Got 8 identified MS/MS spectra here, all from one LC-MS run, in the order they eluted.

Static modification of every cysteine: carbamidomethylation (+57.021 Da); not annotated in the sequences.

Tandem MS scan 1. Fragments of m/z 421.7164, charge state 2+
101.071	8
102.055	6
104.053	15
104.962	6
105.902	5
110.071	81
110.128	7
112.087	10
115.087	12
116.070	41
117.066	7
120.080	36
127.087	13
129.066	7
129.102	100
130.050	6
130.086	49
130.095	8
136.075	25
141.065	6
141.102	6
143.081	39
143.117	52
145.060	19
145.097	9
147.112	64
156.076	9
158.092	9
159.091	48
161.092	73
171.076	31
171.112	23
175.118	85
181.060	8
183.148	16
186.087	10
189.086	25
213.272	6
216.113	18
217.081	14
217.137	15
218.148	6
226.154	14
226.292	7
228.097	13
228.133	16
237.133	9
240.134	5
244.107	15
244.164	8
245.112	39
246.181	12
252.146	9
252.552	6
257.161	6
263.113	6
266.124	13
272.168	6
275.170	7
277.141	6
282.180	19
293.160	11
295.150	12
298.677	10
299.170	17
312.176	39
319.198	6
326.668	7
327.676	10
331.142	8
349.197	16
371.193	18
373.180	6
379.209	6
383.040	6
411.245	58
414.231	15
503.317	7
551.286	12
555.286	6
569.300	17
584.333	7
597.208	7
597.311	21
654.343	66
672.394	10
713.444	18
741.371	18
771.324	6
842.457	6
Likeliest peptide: TSGWVHR
Confidence in the match: confident
Ions assigned: 110.071 [imm H]; 112.087 [imm R-NH3]; 158.092 [y1-NH3]; 159.091 [imm W]; 161.092 [a2]; 171.076 [b2-H2O]; 175.118 [y1]; 189.086 [b2]; 228.097 [b3-H2O]; 295.150 [y2-NH3]; 299.170 [y4^2+]; 312.176 [y2]; 327.676 [y5^2+]; 371.193 [y6^2+]; 411.245 [y3]; 654.343 [y5]; 741.371 [y6]

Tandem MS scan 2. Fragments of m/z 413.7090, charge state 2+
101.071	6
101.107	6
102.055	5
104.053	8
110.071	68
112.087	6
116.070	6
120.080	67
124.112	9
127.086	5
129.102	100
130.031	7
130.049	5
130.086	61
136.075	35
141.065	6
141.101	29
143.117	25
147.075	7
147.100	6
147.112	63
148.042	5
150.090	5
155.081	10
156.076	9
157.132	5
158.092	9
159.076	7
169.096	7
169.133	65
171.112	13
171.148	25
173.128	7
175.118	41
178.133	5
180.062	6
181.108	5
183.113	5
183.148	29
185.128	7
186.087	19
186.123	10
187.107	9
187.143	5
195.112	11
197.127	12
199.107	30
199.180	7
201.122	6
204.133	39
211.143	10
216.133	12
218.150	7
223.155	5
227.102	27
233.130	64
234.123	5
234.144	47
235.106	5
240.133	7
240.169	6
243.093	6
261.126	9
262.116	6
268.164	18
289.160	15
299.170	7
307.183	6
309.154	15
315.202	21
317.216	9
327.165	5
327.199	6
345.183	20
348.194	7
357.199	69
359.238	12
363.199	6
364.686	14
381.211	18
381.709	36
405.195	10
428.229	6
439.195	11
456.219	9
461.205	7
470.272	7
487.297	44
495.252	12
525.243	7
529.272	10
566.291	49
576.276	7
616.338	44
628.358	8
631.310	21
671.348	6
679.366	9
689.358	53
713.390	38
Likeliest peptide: M(+15.99)LANFSK
Confidence in the match: confident
Ions assigned: 101.107 [imm K]; 104.053 [imm M]; 120.080 [imm F]; 129.102 [y1-H2O]; 130.086 [y1-NH3]; 147.112 [y1]; 197.127 [b2-CH4SO]; 216.133 [y2-H2O]; 233.130 [a2]; 234.144 [y2]; 261.126 [b2]; 268.164 [b3-CH4SO]; 299.170 [internal LAN]; 363.199 [y3-H2O]; 381.211 [y3]; 381.709 [p-CH4SO^2+]; 405.195 [p-NH3^2+]; 495.252 [y4]; 529.272 [b5-CH4SO]; 566.291 [y5]

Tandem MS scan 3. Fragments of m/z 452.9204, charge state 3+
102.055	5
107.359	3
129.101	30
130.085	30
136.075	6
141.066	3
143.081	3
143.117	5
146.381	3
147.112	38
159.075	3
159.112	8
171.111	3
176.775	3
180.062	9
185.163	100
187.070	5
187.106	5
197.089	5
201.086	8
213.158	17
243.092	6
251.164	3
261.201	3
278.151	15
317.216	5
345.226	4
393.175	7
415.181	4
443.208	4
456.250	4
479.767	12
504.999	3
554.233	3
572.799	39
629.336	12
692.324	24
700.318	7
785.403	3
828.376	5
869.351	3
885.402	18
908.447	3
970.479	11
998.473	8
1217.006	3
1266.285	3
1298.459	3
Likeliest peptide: VIGELRDEQGIK
Confidence in the match: fairly confident
Ions assigned: 102.055 [imm E]; 129.101 [y1-H2O]; 130.085 [y1-NH3]; 143.117 [internal IG-CO]; 147.112 [y1]; 159.075 [internal GE-CO]; 159.112 [y3^2+]; 171.111 [internal IG]; 185.163 [a2]; 187.070 [internal GE]; 213.158 [b2]; 317.216 [y3]; 456.250 [internal GELR]; 479.767 [y8^2+]; 572.799 [y10^2+]; 629.336 [y11^2+]

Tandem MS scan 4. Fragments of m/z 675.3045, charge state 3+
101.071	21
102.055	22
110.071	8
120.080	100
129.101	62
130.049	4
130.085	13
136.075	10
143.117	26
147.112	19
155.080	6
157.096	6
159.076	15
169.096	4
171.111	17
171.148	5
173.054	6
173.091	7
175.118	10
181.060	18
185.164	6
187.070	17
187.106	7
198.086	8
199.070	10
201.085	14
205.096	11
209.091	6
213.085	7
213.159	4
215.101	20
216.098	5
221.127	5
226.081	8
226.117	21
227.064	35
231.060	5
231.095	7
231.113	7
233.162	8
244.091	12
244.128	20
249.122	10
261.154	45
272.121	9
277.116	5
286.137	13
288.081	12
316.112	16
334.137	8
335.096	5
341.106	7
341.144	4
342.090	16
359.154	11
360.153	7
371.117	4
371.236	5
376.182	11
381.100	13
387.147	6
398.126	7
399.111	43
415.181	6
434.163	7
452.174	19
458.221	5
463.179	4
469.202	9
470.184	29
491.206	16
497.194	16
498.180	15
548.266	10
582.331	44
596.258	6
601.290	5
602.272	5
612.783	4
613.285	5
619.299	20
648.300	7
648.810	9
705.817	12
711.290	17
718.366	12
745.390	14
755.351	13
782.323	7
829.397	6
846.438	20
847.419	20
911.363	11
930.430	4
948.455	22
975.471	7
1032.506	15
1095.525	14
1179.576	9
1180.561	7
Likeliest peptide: QDDGVVDAEFTEVKDDNK
Confidence in the match: confident
Ions assigned: 101.071 [a1]; 102.055 [imm E]; 120.080 [imm F]; 129.101 [y1-H2O]; 130.085 [y1-NH3]; 147.112 [y1]; 157.096 [internal GV]; 159.076 [internal DA-CO]; 173.054 [internal DG]; 173.091 [internal AE-CO]; 187.070 [internal DA]; 187.106 [internal VD-CO]; 201.085 [internal AE]; 213.085 [internal TE-H2O]; 215.101 [internal VD]; 216.098 [a2]; 221.127 [internal FT-CO]; 226.081 [b2-H2O]; 227.064 [b2-NH3]; 231.060 [internal DD]; 231.095 [internal TE]; 231.113 [internal FT-H2O]; 244.091 [b2]; 244.128 [y2-NH3]; 249.122 [internal FT]; 261.154 [y2]; 272.121 [internal DGV]; 277.116 [internal EF]; 286.137 [internal VDA]; 288.081 [internal DDG]; 316.112 [internal DAE]; 341.106 [b3-H2O]; 342.090 [b3-NH3]; 359.154 [y3-NH3]; 376.182 [y3]; 387.147 [internal DDGV]; 398.126 [b4-H2O]; 399.111 [b4-NH3]; 415.181 [internal VDAE]; 458.221 [internal VKDD]; 463.179 [internal DAEF]; 491.206 [y4]; 497.194 [b5-H2O]; 498.180 [b5-NH3]; 548.266 [y9^2+]; 596.258 [b6-H2O]; 601.290 [y5-H2O]; 602.272 [y5-NH3]; 612.783 [y10^2+]; 613.285 [y10^2+ iso1]; 619.299 [y5]; 648.300 [y11^2+]; 705.817 [y12^2+]; 711.290 [b7-H2O]; 718.366 [y6]; 755.351 [y13^2+]; 782.323 [b8-H2O]; 829.397 [y7-H2O]; 911.363 [b9-H2O]; 948.455 [y8]; 1095.525 [y9]

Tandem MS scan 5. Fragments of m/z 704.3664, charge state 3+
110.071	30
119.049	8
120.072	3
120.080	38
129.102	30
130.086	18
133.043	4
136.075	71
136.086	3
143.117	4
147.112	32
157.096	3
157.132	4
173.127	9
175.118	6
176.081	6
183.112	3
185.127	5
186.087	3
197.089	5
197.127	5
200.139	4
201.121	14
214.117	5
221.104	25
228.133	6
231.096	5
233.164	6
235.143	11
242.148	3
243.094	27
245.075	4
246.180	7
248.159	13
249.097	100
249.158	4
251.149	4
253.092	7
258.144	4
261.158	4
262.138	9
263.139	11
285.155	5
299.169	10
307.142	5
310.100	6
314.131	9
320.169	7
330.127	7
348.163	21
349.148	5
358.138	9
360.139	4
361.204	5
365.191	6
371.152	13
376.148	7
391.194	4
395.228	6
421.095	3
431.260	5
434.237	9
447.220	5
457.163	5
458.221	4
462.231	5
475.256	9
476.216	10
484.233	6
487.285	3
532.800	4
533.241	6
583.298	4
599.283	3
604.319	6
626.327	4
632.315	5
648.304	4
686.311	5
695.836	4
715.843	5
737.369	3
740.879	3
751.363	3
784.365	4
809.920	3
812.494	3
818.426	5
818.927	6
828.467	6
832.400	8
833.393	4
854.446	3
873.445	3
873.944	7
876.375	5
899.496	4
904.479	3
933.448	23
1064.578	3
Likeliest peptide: (-17.03)-QHVQGVLDNTHAHFINAVK
Confidence in the match: confident
Ions assigned: 110.071 [imm H]; 120.080 [imm F]; 129.102 [y1-H2O]; 130.086 [y1-NH3]; 147.112 [y1]; 157.096 [internal GV]; 186.087 [internal QG]; 200.139 [internal VQ-CO]; 221.104 [a2]; 228.133 [internal VQ]; 233.164 [internal FI-CO]; 246.180 [y2]; 249.097 [b2]; 261.158 [internal FI]; 285.155 [internal VQG]; 299.169 [internal INA]; 320.169 [a3]; 348.163 [b3]; 365.191 [internal HVQ]; 431.260 [y4]; 476.216 [b4]; 533.241 [b5]; 604.319 [a6]; 626.327 [y11^2+]; 632.315 [b6]; 784.365 [b14^2+]; 809.920 [y15-NH3^2+]; 818.426 [y15^2+]; 818.927 [y15^2+ iso1]; 828.467 [y7]; 832.400 [b15-NH3^2+]; 873.445 [y16-H2O^2+]; 873.944 [y16-NH3^2+]; 899.496 [y8]; 933.448 [b17^2+]

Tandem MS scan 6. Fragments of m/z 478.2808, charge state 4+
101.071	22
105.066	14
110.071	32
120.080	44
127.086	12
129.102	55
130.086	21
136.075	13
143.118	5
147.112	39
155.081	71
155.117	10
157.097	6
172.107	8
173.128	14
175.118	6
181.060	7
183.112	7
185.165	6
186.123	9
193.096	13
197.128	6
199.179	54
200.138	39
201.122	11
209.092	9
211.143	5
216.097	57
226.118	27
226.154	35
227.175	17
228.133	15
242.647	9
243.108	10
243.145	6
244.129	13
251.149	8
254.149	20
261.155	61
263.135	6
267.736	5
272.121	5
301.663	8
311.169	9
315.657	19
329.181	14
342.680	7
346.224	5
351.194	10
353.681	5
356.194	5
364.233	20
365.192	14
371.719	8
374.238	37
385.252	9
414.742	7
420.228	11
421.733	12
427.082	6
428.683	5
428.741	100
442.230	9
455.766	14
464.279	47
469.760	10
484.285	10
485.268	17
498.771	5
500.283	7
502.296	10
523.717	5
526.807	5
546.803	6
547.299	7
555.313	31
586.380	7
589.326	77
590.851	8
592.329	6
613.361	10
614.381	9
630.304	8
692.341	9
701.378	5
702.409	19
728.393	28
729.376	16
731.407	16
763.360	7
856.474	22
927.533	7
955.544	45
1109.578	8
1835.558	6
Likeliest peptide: LLHIHQNVPGVLSQINK
Confidence in the match: confident
Ions assigned: 101.071 [imm Q]; 110.071 [imm H]; 127.086 [internal PG-CO]; 129.102 [y1-H2O]; 130.086 [y1-NH3]; 147.112 [y1]; 155.081 [internal PG]; 157.097 [internal GV]; 173.128 [internal LS-CO]; 183.112 [internal LS-H2O]; 197.128 [internal VP]; 199.179 [a2]; 200.138 [internal IN-CO]; 201.122 [internal LS]; 216.097 [internal SQ]; 227.175 [b2]; 228.133 [internal IN]; 243.108 [internal QN]; 243.145 [y2-H2O]; 244.129 [y2-NH3]; 251.149 [internal LH]; 254.149 [internal VPG]; 261.155 [y2]; 311.169 [internal NVP]; 329.181 [internal LSQ]; 346.224 [b3-H2O]; 356.194 [internal QIN]; 364.233 [b3]; 371.719 [b6^2+]; 374.238 [y3]; 420.228 [b7-NH3^2+]; 421.733 [y15^4+]; 428.741 [b7^2+]; 469.760 [b8-NH3^2+]; 484.285 [y4-H2O]; 485.268 [y4-NH3]; 502.296 [y4]; 526.807 [b9^2+]; 546.803 [b10-NH3^2+]; 555.313 [b10^2+]; 586.380 [a5]; 589.326 [y5]; 614.381 [b5]; 702.409 [y6]; 856.474 [b7]; 955.544 [b8]

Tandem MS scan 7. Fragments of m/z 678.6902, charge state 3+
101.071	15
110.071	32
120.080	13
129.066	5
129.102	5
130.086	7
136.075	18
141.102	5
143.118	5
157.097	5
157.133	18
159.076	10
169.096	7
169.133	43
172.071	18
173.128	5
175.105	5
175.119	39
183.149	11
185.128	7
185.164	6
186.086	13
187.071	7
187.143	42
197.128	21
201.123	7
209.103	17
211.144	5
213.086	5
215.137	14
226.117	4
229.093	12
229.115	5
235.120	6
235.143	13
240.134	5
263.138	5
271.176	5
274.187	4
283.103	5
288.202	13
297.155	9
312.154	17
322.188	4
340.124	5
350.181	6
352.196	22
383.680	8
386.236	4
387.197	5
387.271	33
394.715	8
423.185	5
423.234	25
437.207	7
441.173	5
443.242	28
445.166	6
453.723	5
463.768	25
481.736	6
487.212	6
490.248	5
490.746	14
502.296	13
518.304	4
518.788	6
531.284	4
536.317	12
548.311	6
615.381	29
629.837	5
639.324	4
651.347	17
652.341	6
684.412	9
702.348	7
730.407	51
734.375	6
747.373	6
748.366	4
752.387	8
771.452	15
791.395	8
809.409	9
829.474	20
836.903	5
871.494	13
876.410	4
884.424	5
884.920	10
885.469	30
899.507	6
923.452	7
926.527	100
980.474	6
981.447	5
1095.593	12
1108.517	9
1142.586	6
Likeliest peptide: TLHAIDTGNGQPVDIDVLR
Confidence in the match: confident
Ions assigned: 101.071 [imm Q]; 110.071 [imm H]; 157.133 [internal AI-CO]; 159.076 [internal TG]; 172.071 [internal GN]; 175.119 [y1]; 185.128 [internal AI]; 186.086 [internal GQ]; 187.143 [a2]; 197.128 [b2-H2O]; 201.123 [internal ID-CO]; 209.103 [internal HA]; 215.137 [b2]; 226.117 [internal QP]; 229.093 [internal GNG]; 229.115 [internal ID]; 271.176 [y2-NH3]; 288.202 [y2]; 312.154 [internal PVD]; 322.188 [internal LHA]; 352.196 [b3]; 387.271 [y3]; 423.234 [b4]; 463.768 [y8^2+]; 481.736 [b10-H2O^2+]; 490.746 [b10^2+]; 502.296 [y4]; 518.304 [b5-H2O]; 518.788 [y9-H2O^2+]; 536.317 [b5]; 615.381 [y5]; 651.347 [b6]; 730.407 [y6]; 734.375 [b7-H2O]; 752.387 [b7]; 791.395 [b8-H2O]; 809.409 [b8]; 829.474 [y7]; 923.452 [b9]; 926.527 [y8]; 980.474 [b10]

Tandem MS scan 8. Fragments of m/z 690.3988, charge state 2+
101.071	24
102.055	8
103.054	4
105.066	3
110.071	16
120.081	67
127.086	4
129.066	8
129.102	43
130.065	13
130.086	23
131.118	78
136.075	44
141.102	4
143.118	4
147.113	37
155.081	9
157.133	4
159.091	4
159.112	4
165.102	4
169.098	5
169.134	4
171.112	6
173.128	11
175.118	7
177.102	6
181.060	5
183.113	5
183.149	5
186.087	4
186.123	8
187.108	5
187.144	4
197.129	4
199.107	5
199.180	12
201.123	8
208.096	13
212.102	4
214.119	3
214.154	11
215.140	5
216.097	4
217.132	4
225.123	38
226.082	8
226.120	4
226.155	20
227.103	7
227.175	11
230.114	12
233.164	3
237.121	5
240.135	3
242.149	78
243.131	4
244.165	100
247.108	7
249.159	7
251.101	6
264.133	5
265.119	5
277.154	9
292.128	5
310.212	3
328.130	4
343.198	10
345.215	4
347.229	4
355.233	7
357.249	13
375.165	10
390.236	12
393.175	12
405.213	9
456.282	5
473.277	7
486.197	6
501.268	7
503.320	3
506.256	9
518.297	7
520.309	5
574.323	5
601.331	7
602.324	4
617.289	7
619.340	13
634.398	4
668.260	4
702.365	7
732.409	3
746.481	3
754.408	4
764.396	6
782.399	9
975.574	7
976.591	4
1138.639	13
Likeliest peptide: LQYTQLLYIPK
Confidence in the match: confident
Ions assigned: 101.071 [imm Q]; 129.102 [y1-H2O]; 130.086 [y1-NH3]; 136.075 [imm Y]; 147.113 [y1]; 214.154 [a2]; 225.123 [b2-NH3]; 226.155 [y2-H2O]; 242.149 [b2]; 244.165 [y2]; 343.198 [internal TQL]; 355.233 [internal QLL]; 357.249 [y3]; 375.165 [internal QYT-H2O]; 390.236 [internal LLY]; 393.175 [internal QYT]; 405.213 [b3]; 456.282 [internal TQLL]; 503.320 [internal LLYI]; 506.256 [b4]; 518.297 [internal QLLY]; 520.309 [y4]; 617.289 [b5-NH3]; 746.481 [y6]; 975.574 [y8]; 1138.639 [y9]

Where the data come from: The proteins were cleaved with trypsin. Fragmentation by HCD; spectra measured on Q Exactive.